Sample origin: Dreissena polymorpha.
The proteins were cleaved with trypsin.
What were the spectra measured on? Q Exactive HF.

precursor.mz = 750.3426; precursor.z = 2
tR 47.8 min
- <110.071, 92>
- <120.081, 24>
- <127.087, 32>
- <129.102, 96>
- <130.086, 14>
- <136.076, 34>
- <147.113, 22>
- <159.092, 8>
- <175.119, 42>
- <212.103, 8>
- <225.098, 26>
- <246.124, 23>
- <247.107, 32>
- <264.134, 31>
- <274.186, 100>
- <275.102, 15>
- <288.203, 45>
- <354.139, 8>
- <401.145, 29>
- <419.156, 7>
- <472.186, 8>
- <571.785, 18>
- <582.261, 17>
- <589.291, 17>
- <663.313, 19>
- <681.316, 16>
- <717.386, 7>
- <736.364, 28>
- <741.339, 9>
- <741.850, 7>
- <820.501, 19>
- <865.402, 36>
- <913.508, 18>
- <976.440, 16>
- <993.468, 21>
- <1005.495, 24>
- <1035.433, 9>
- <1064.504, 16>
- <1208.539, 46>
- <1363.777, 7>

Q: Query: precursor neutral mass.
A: 1498.671 Da, where the mass equals 2 times (m/z − 1.00728).

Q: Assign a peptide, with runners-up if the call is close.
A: QYGSAQEFAEDVR
Match confidence: very high

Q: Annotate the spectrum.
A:
- y2, 274.186
- y11, 1208.539
- y1, 175.119
- y7, 865.402
- imm Y, 136.076
- a2, 264.134
- y6, 736.364
- imm F, 120.081
- y8, 993.468
- y5, 589.291
- y8-NH3, 976.440
- y9, 1064.504
- b2-NH3, 275.102
- precursor-H2O^2+, 741.339
- b4-NH3, 419.156
Likely co-fragmented peptide: HSEIDVPNLHVIK, 2+, precursor 750.92. Ions: y1 147.113, b2 225.098, b3 354.139, b6 681.316, y7 820.501, b9 1005.495